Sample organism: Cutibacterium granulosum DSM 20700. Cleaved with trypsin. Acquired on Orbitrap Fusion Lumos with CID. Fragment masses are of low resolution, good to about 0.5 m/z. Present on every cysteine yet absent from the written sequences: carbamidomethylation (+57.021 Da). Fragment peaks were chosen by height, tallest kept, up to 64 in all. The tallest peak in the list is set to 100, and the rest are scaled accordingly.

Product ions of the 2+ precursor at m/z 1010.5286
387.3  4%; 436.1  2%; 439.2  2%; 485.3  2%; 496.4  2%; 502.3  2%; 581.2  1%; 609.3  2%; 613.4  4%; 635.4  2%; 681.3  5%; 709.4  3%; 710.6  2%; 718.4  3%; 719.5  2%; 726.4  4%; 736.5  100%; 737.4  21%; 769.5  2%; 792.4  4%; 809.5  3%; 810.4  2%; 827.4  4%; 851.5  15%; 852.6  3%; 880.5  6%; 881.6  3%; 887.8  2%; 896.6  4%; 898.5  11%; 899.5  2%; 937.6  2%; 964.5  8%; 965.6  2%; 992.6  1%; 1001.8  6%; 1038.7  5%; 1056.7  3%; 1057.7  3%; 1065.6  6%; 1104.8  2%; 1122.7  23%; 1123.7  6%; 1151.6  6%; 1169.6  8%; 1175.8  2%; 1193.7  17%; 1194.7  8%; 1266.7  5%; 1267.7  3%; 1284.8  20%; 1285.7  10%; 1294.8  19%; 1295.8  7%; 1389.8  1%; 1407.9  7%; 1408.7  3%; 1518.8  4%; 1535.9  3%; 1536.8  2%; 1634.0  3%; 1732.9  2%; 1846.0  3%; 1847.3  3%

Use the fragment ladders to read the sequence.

Since the precursor at m/z 1010.5286 has charge 2+, its neutral mass is 2019.043 Da.

Take water plus a proton (19.018) as the start and read the y series from the C-terminus:
y? 387.3: +368.3 = a stretch that the mass alone does not identify
y? 502.3: +115.0 = D
y? 736.5: +234.2 = a gap that may be A + Y, or F + S, or H + P, or M(+15.99) + S (this step gives no order)
y? 851.5: +115.0 = D
y? 964.5: +113.0 = L/I
y? 1065.6: +101.1 = T
y? 1122.7: +57.1 = G
y? 1193.7: +71.0 = A
y? 1294.8: +101.1 = T
y? 1407.9: +113.1 = L/I
y? 1535.9: +128.0 = K/Q
Gap from the last y ion to MH+: 484.1 = a stretch that the mass alone does not identify

b series (read from the N-terminus; start 1.007, a proton):
b? 613.4: +612.4 = a stretch that the mass alone does not identify
b? 726.4: +113.0 = L/I
b? 827.4: +101.0 = T
b? 898.5: +71.1 = A
b? 1056.7: +158.2 = a gap that may be A + S, or G + T (this step gives no order)
b? 1169.6: +112.9 = L/I
b? 1284.8: +115.2 = D
b? 1634.0: +349.2 = a gap that may be W + Y (this step gives no order)
b? 1732.9: +98.9 = V
b? 1846.0: +113.1 = L/I
What is left from the last b ion to MH+ less water: 156.0 = R

That gives {484.1}(K/Q)LTAGTLD{234.2}DVLR; these steps do not settle the rest. Mass does not tell L from I, so L stands for either.

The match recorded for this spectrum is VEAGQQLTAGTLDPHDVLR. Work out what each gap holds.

484.1 Da is VEAGQ, whose residues add up to 484.228.
234.2 Da is PH, whose residues add up to 234.112.
Total: 2019.039 Da calculated, 2019.043 Da from the precursor.

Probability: 99%
Marked peaks: y6 = 736.5, y10 = 1122.7, y6 M+1 = 737.4, b13 = 1284.8, y12 = 1294.8, y11 = 1193.7, y7 = 851.5, b9 = 898.5, b13 M+1 = 1285.7, y11 M+1 = 1194.7, b12 = 1169.6, y8 = 964.5, y12 M+1 = 1295.8, y13 = 1407.9, y9 = 1065.6, y10 M+1 = 1123.7, b12-H2O = 1151.6, p-H2O++ = 1001.8, b9-H2O = 880.5, b11-H2O = 1038.7, b13-H2O = 1266.7, y17++ = 896.6, y3 = 387.3, b8 = 827.4, b6 = 613.4, b7 = 726.4, b8-H2O = 809.5, y6-H2O = 718.4, b7-NH3 = 709.4, b11 = 1056.7, b18 = 1846.0, y14 = 1535.9, y13 M+1 = 1408.7, y7 M+1 = 852.6, b16 = 1634.0, y4 = 502.3, y14 M+1 = 1536.8, b17 = 1732.9, y10-H2O = 1104.8, y8 M+1 = 965.6, b9 M+1 = 899.5, b8-H2O M+1 = 810.4, y11-H2O = 1175.8, b10-H2O = 937.6, y13-H2O = 1389.8